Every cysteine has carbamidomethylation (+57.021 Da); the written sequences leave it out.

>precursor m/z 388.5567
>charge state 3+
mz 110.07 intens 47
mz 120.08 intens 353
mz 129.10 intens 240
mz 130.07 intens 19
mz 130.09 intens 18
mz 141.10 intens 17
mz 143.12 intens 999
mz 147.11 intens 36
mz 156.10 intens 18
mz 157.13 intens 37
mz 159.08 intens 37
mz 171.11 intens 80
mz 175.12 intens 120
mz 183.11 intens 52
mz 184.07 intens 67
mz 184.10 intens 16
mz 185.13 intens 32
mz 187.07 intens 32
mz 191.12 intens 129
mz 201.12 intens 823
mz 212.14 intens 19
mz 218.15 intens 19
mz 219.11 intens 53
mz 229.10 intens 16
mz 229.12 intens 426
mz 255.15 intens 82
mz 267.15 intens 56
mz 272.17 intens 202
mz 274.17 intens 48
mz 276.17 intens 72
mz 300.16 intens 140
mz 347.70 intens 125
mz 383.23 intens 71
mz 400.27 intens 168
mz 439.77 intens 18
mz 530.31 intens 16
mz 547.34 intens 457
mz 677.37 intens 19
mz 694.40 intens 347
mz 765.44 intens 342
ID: GIDLAFFKPR [confident]
Mods: none; Calculated monoisotopic mass: 1162.6499 Da; Precursor mass error: -1.4 ppm; Explained intensity: 88%; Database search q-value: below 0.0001; Protein: Vacuolar membrane protease (9G6.250, Q1K7M0); Position in protein: 317-326; Observed mass: 1162.648 Da; Stretches of unproven order: G1-I2
Ion assignments: 143.12 is a2, 201.12 is ID-CO internal, 547.34 is y4, 229.12 is ID internal, 120.08 is imm F, 694.40 is y5, 765.44 is y6, 272.17 is y2, 400.27 is y3, 300.16 is DLA internal, 191.12 is AF-CO internal, 347.70 is y5(2+), 175.12 is y1, 255.15 is y2-NH3, 171.11 is b2, 276.17 is FK internal, 383.23 is y6(2+), 219.11 is AF internal, 274.17 is y4(2+), 157.13 is LA-CO internal, 185.13 is LA internal, 677.37 is y5-NH3, 439.77 is y7(2+), 530.31 is y4-NH3

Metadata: The sample was obtained from Neurospora crassa. Experimental condition: strain: FGSC 2489; genotype: wild type; medium: Vogel's salts, pre-grown on 2% sucrose; treatment: D-galacturonic acid + L-rhamnose; dose: 1 mM each; time: 2 minute. The sample was digested using trypsin. Note that the instrument was Q Exactive.